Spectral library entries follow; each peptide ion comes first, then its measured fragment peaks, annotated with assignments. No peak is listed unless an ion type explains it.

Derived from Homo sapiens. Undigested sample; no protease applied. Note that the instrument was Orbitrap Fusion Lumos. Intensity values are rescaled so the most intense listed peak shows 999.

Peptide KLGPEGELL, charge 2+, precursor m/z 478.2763
peak 711.370 / 999 b7; peak 824.455 / 808 b8; peak 132.102 / 300 y1; peak 796.460 / 240 a8; peak 245.187 / 128 y2; peak 806.444 / 100 b8-H2O
peak 683.375 / 98 a7; peak 693.360 / 83 b7-H2O; peak 582.327 / 82 b6; peak 525.305 / 72 b5; peak 696.359 / 44 y7-H2O; peak 187.072 / 32 EG internal
peak 413.168 / 31 PEGE internal; peak 526.253 / 29 PEGEL internal; peak 242.187 / 27 b2; peak 284.125 / 26 GPE internal; peak 714.370 / 19 y7; peak 300.157 / 17 GEL internal
peak 102.055 / 16 imm(E); peak 299.209 / 14 b3; peak 397.210 / 14 LGPE internal; peak 564.317 / 14 b6-H2O; peak 227.104 / 13 PE internal; peak 657.348 / 12 y6
Probability correct: 99%